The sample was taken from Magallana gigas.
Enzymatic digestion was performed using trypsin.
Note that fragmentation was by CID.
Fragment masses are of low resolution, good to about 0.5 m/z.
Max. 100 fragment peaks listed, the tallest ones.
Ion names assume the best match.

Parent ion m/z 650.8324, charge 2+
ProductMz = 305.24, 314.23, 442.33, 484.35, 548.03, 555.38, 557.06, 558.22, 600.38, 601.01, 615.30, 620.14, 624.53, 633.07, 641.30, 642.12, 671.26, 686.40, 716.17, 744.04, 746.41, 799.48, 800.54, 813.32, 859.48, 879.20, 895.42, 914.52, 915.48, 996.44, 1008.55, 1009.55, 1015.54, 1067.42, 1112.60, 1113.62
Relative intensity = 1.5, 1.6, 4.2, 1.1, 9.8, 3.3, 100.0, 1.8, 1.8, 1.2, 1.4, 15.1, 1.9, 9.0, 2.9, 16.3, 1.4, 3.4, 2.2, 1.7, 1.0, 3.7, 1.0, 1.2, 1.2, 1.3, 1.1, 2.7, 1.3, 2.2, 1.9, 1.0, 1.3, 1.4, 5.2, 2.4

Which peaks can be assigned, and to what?
305.24 is y_3, 442.33 is y_4, 555.38 is y_5, 686.40 is y_6, 799.48 is y_7, 914.52 is y_8, 1112.60 is y_10, 557.06 is y_10 2+, 615.30 is b_6, 746.41 is b_7, 859.48 is b_8, 996.44 is b_9, 548.03 is y_10-H2O 2+, 642.12 is prec-H2O 2+, 800.54 is y_7 iso1, 915.48 is y_8 iso1, 1113.62 is y_10 iso1

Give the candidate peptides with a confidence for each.
TSPTDLMIHASK
Assignment confidence: 0.99
Alternatives: none in contention

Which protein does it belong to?
3-ketoacyl-CoA thiolase, mitochondrial (CGI_10002160, K1PF60), residues 34 to 45 (other genes whose proteins hold it: 3).

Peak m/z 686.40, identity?
mz=686.40; ion=y_6; description=the last 6 residues (MIHASK), charge 1+